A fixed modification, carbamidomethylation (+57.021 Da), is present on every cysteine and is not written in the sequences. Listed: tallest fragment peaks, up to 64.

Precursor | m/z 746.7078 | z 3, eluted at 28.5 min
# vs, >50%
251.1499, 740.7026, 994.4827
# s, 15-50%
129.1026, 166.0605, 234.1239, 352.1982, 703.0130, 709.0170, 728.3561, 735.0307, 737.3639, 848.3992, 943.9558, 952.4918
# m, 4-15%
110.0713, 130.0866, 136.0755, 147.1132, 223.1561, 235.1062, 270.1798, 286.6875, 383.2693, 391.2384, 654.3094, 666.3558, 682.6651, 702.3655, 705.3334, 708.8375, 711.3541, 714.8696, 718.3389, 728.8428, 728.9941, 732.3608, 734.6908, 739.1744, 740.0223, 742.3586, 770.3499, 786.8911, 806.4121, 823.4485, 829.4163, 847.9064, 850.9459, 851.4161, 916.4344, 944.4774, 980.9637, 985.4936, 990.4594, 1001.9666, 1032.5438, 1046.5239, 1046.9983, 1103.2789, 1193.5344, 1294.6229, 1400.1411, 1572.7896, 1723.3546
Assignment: IHTGEKPYSCIECGKAFIK [good]
Molecular formula: C99H156N26O29S2
Calculated monoisotopic mass: 2237.0973 Da
Error: +1.9 ppm
Share of listed intensity explained: 45%
Cleavages seen: 7 of 18
Order taken from the database: I1-H2, G4-K6, P7-I11, C13-A16, F17-I18
Assignments:
110.0713 H immonium
129.1026 y1-H2O
130.0866 y1-NH3
136.0755 Y immonium
147.1132 y1
223.1561 a2
251.1499 b2
352.1982 b3
666.3558 b6
740.7026 prec-H2O 3+
823.4485 y7
916.4344 b16 2+
943.9558 y16 2+
952.4918 y8
980.9637 b17-H2O 2+
994.4827 y17 2+
1294.6229 y11-H2O

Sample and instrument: Fragment ions were generated by HCD. Sample: chemically synthesised peptides.